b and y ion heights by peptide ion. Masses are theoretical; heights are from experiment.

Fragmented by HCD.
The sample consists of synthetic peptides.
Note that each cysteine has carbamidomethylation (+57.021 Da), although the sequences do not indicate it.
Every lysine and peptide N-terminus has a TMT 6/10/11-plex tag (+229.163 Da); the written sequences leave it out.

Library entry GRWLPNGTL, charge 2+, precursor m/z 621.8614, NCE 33
132.102 = 17 y1
233.150 = 20 y2
371.732 = 25 b4++
420.258 = 13 b5++
443.293 = 20 b2
477.280 = 39 b6++
501.267 = 61 y5
505.790 = 39 b7++
556.314 = 100 b8++
614.351 = 39 y6
629.372 = 10 b3
742.456 = 44 b4
953.552 = 16 b6
1010.573 = 12 b7

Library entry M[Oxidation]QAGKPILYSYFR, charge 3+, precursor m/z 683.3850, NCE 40
175.119 = 100 y1
322.187 = 13 y2
377.206 = 8 b1
485.251 = 11 y3
495.794 = 21 b5++
505.264 = 4 b2
544.320 = 1 b6++
572.283 = 20 y4
600.862 = 10 b7++
657.404 = 10 b8++
708.416 = 11 y9++
735.346 = 25 y5
736.927 = 20 y10++
738.936 = 3 b9++
772.445 = 34 y11++
782.452 = 3 b10++
836.475 = 24 y12++
848.430 = 26 y6
863.984 = 6 b11++
961.514 = 9 y7
1058.567 = 84 y8
1472.846 = 4 y10
1543.883 = 3 y11

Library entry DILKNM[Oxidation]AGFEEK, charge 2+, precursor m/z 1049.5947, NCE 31
345.197 = 36 b1
376.276 = 63 y1
458.281 = 24 b2
505.318 = 46 y2
571.365 = 26 b3
634.361 = 22 y3
732.918 = 8 b9++
764.416 = 14 y9++
781.429 = 11 y4
797.439 = 4 b10++
820.958 = 14 y10++
838.451 = 33 y5
861.960 = 7 b11++
877.500 = 100 y11++
909.488 = 35 y6
928.623 = 47 b4
1056.523 = 9 y7
1170.566 = 22 y8
1189.702 = 12 b6
1260.739 = 14 b7
1317.760 = 6 b8
1464.828 = 11 b9
1527.824 = 6 y9
1593.871 = 8 b10
1640.908 = 4 y10
1722.914 = 10 b11

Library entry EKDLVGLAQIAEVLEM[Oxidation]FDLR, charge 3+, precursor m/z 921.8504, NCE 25
288.203 = 33 y2
416.252 = 33 b3++
642.900 = 67 b8++
706.929 = 100 b9++
763.471 = 100 b10++
798.990 = 33 b11++
863.511 = 33 b12++
913.045 = 33 b13++
939.460 = 33 y7
1238.609 = 67 y10

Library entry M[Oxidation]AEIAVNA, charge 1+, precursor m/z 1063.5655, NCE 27
204.098 = 1 y2
374.203 = 1 y4
377.206 = 17 b1
448.243 = 12 b2
487.287 = 2 y5
577.285 = 48 b3
687.367 = 1 y7
690.369 = 68 b4
761.406 = 80 b5
860.475 = 100 b6
974.518 = 36 b7

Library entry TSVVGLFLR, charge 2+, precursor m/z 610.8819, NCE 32
175.119 = 100 y1
288.203 = 7 y2
331.218 = 32 b1
418.250 = 33 b2
435.271 = 5 y3
517.318 = 30 b3
548.355 = 3 y4
605.377 = 27 y5
616.387 = 32 b4
673.408 = 51 b5
704.445 = 32 y6
786.492 = 94 b6
803.514 = 16 y7
890.546 = 56 y8
933.561 = 88 b7
1046.645 = 48 b8

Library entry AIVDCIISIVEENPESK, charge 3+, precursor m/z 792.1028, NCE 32
345.205 = 30 y4++
376.276 = 17 y1
402.227 = 11 y5++
463.308 = 23 y2
513.360 = 8 b3
592.350 = 7 y3
628.387 = 14 b4
689.403 = 100 y4
788.417 = 37 b5
803.446 = 27 y5
901.501 = 46 b6
932.489 = 18 y6
1014.586 = 24 b7
1061.531 = 17 y7
1101.618 = 15 b8
1160.600 = 16 y8
1360.716 = 7 y10

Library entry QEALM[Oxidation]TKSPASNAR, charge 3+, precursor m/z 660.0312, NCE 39
175.119 = 61 y1
246.156 = 9 y2
358.229 = 36 b1
360.199 = 6 y3
447.231 = 6 y4
487.271 = 42 b2
518.268 = 3 y5
530.309 = 100 y8++
558.308 = 55 b3
580.833 = 30 y9++
615.321 = 94 y6
671.393 = 39 b4
682.386 = 21 b8++
702.353 = 30 y7
746.411 = 9 y12++
766.431 = 9 b10++
810.932 = 9 y13++
866.969 = 6 b12++
902.487 = 15 b13++
1059.611 = 6 y8

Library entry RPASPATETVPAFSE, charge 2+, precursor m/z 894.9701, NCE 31
148.060 = 4 y1
235.092 = 11 y2
382.161 = 20 y3
386.271 = 10 b1
453.198 = 2 y4
455.769 = 2 b7++
520.290 = 15 b8++
550.251 = 100 y5
554.361 = 2 b3
570.814 = 67 b9++
620.348 = 87 b10++
641.393 = 4 b4
649.319 = 4 y6
668.875 = 14 b11++
704.393 = 43 b12++
777.927 = 20 b13++
809.483 = 2 b6
821.444 = 10 b14++
910.531 = 1 b7
1039.573 = 5 b8
1140.621 = 9 b9
1239.689 = 42 b10
1407.779 = 3 b12

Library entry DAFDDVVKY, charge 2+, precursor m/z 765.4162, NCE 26
345.197 = 23 b1
416.234 = 15 b2
539.339 = 26 y2
563.303 = 11 b3
638.407 = 16 y3
674.879 = 100 b8++
678.330 = 58 b4
737.476 = 66 y4
793.357 = 76 b5
852.503 = 63 y5
892.425 = 22 b6
967.530 = 21 y6
991.493 = 32 b7
1114.598 = 17 y7
1185.635 = 26 y8

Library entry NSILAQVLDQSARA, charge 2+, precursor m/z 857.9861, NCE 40
246.156 = 9 y2
317.193 = 9 y3
344.213 = 47 b1
404.225 = 8 y4
431.245 = 78 b2
532.284 = 100 y5
544.329 = 59 b3
647.311 = 6 y6
657.413 = 56 b4
728.450 = 32 b5
760.395 = 6 y7
856.509 = 43 b6
859.463 = 6 y8
955.577 = 17 b7
987.522 = 11 y9
1058.559 = 17 y10
1171.643 = 21 y11
1183.688 = 8 b9
1284.727 = 7 y12
1371.759 = 8 y13

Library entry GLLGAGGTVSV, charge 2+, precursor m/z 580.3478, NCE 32
118.086 = 12 y1
205.118 = 93 y2
304.187 = 6 y3
400.276 = 9 b2
513.360 = 20 b3
570.381 = 31 b4
641.418 = 54 b5
698.440 = 23 b6
755.461 = 43 b7
856.509 = 100 b8
955.577 = 33 b9
1042.609 = 3 b10